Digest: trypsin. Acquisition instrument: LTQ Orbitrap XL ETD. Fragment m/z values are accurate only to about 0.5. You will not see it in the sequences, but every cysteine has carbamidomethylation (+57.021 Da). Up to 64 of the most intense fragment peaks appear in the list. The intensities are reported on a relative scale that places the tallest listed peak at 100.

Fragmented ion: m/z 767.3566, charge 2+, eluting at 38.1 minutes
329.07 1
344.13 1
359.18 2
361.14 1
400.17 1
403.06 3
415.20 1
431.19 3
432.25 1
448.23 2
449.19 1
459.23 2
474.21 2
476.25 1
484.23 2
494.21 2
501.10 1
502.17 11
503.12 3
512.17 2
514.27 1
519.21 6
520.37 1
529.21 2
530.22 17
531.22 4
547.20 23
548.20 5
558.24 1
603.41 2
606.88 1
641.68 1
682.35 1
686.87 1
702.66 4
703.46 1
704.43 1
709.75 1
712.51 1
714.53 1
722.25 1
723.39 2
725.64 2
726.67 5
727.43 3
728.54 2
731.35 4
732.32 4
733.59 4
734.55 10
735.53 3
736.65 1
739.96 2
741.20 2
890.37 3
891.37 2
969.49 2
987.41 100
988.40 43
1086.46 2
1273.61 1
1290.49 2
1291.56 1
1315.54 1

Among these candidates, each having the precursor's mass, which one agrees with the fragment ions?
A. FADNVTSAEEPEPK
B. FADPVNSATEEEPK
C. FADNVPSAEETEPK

C fits best.

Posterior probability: 0.99
Assignments:
431.19  b4-17
432.25  b4-17 M+1
448.23  b4
519.21  a5
530.22  b5-17
531.22  b5-17 M+1
547.20  b5
548.20  b5 M+1
731.35  b7
732.32  y6
890.37  y8
891.37  y8 M+1
969.49  y9-18
987.41  y9
988.40  y9 M+1
1086.46  y10